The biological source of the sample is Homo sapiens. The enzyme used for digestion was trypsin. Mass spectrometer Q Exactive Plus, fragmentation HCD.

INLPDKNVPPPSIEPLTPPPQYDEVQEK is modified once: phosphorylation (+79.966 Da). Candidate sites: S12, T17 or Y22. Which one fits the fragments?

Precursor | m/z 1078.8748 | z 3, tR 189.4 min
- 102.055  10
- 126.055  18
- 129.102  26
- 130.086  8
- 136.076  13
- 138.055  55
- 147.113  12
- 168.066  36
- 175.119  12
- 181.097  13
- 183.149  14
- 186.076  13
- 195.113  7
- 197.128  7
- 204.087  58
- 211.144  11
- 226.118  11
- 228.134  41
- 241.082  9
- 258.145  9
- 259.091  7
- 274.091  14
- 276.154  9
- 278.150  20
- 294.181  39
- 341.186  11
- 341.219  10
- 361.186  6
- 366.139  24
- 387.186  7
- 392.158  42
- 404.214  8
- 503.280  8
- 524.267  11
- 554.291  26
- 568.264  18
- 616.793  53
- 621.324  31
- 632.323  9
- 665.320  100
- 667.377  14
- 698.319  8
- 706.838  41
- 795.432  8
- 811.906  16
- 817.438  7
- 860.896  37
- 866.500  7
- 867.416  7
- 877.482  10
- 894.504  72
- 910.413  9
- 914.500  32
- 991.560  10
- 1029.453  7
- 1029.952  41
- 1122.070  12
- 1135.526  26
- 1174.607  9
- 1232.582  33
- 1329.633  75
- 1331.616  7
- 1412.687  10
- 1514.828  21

A modification at T17 accounts for y14++ at 860.896 and b14+ at 1514.828, whereas one at S12 does not. T17, not Y22, is consistent with y10++ at 616.793, y11++ at 665.320 and y11+ at 1329.633. The modified residue is T17: INLPDKNVPPPSIEPLT(ph)PPPQYDEVQEK.

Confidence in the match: confident
What each peak is: immonium E = 102.055 | y1-H2O+ = 129.102 | y1-NH3+ = 130.086 | immonium Y = 136.076 | y1+ = 147.113 | internal-LP-CO = 183.149 | internal-PP = 195.113 | internal-VP = 197.128 | internal-LP = 211.144 | internal-PQ = 226.118 | b2+ = 228.134 | y2-H2O+ = 258.145 | y2+ = 276.154 | internal-VPP = 294.181 | b3+ = 341.219 | y3-NH3+ = 387.186 | internal-PLT(ph) = 392.158 | y3+ = 404.214 | y4+ = 503.280 | internal-PPSIE = 524.267 | internal-PDKNV = 554.291 | y9++ = 568.264 | y10++ = 616.793 | internal-PPPSIE = 621.324 | y5+ = 632.323 | y11++ = 665.320 | internal-PPPQYD = 698.319 | y12-H3PO4++ = 706.838 | b7+ = 795.432 | y14-H3PO4++ = 811.906 | y14++ = 860.896 | b8-NH3+ = 877.482 | b8+ = 894.504 | y7+ = 910.413 | b9+ = 991.560 | y20-H3PO4++ = 1122.070 | y9+ = 1135.526 | y10+ = 1232.582 | y11+ = 1329.633 | b14+ = 1514.828